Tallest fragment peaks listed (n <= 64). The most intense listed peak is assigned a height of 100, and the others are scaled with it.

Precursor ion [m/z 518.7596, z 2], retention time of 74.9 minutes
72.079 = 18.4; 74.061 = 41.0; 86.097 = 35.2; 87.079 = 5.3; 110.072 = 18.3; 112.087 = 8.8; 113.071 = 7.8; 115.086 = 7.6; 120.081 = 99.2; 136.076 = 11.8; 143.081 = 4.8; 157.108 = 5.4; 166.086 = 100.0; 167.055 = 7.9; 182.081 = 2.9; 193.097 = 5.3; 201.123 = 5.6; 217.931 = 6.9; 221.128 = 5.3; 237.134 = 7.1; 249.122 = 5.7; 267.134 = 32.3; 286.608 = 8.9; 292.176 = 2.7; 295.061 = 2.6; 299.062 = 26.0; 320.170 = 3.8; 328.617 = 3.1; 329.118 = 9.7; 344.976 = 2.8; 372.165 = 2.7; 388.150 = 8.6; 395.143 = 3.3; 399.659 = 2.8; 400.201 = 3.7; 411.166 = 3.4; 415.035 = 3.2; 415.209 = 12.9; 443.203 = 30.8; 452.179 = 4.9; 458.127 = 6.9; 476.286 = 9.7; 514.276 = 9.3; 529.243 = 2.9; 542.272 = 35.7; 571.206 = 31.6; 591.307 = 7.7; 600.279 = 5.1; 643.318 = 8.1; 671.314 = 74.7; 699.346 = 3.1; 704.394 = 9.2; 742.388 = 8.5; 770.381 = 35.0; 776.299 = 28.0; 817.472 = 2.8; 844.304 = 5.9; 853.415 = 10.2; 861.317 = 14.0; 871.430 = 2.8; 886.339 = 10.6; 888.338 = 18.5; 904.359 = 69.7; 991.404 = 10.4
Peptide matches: {"AAYHVEVTF": 0.99}
Modified residues: none | Monoisotopic mass: 1035.5025 Da | Mass error: +2.0 ppm | Matched intensity: 59% | Backbone bonds with an ion: 6 of 8 | Taxon: Homo sapiens | Neutral mass: 1035.505 Da | Order taken from the database: Y3-H4
Annotation:
* 72.079 = immonium V
* 74.061 = immonium T
* 110.072 = immonium H
* 115.086 = a2
* 120.081 = immonium F
* 136.076 = immonium Y
* 143.081 = b2
* 166.086 = y1
* 201.123 = int(VT)
* 237.134 = int(HV)
* 249.122 = y2-H2O
* 267.134 = y2
* 372.165 = int(AYH)
* 415.209 = a4
* 443.203 = b4
* 514.276 = a5
* 529.243 = int(YHVE)
* 542.272 = b5
* 643.318 = a6
* 671.314 = b6
* 742.388 = a7
* 770.381 = b7
* 853.415 = b8-H2O
* 871.430 = b8

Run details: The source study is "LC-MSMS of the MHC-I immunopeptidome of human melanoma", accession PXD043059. Sample organism: Homo sapiens. Recorded for this sample: extract: MHC class I immunoprecipitated peptides. The peptides went into the measurement without being digested by a protease. The spectra were recorded on orbitrap.